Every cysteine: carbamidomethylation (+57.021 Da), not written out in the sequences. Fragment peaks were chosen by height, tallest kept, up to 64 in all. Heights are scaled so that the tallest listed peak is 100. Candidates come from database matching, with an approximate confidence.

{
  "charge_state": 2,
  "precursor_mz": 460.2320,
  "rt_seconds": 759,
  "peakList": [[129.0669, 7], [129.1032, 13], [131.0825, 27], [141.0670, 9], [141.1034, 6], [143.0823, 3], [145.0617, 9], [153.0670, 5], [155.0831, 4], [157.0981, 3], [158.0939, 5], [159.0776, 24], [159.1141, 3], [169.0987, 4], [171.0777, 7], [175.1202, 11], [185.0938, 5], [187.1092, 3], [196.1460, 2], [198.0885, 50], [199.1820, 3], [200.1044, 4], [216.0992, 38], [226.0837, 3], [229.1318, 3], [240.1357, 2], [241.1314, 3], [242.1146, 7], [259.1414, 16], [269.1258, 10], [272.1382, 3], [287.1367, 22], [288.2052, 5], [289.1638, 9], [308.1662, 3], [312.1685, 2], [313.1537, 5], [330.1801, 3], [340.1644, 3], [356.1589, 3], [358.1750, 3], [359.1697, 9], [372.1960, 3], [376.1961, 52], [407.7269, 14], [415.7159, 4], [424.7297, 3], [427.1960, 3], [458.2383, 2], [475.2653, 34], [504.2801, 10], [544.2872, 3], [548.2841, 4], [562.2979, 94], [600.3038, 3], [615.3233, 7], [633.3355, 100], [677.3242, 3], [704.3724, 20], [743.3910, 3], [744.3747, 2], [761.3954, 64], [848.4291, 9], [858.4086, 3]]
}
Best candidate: ASGAASVSGGR
Est. probability: 99%
Elemental formula: C35H62N14O15 | Error: -2.7 ppm | Explained intensity: 85% | Bonds covered: 9 of 10 | From protein: Lamin-C-like (LOC113501742, A0A7E5WDM1) | Location: 425-435 | Species: Trichoplusia ni | Neutral mass: 918.449 Da | Residues whose order the peaks leave open: none
Annotated peaks: 633.34 [y7]; 562.30 [y6]; 761.40 [y9]; 376.20 [y4]; 198.09 [b3-H2O]; 216.10 [b3]; 475.27 [y5]; 131.08 [a2]; 159.08 [b2]; 287.14 [b4]; 704.37 [y8]; 259.14 [a4]; 175.12 [y1]; 269.13 [b4-H2O]; 141.07 [b2-H2O]; 145.06 [int. SG]; 289.16 [y3]; 359.17 [y4-NH3]; 848.43 [y10]; 129.07 [int. GA]; 615.32 [y7-H2O]; 158.09 [y1-NH3]; 415.72 [y10-H2O++]; 200.10 [int. GAA]; 169.10 [int. SV-H2O]; 308.17 [y7-H2O++]; 544.29 [y6-H2O]; 143.08 [int. AA]; 372.20 [y9-H2O++]; 358.18 [b5]; 340.16 [b5-H2O]; 159.11 [int. SV-CO]; 330.18 [a5]; 272.14 [y3-NH3]; 187.11 [int. SV]; 427.20 [b6-H2O]; 229.13 [y5-H2O++]; 743.39 [y9-H2O]; 458.24 [y5-NH3]; 744.37 [y9-NH3]

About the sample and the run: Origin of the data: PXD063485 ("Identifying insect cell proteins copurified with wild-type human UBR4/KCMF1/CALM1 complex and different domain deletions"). Sample from Trichoplusia ni. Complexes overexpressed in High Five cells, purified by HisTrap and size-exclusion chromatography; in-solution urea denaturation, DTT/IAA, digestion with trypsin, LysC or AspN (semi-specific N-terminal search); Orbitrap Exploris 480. Conditions of this sample: strain: High Five cells; material: purified recombinant human UBR4/KCMF1/CALM1 complex with copurified insect proteins; extract: HisTrap affinity and size-exclusion purification. Digestion was done with trypsin. Instrument used: Orbitrap Exploris 480. Fragmentation used: HCD.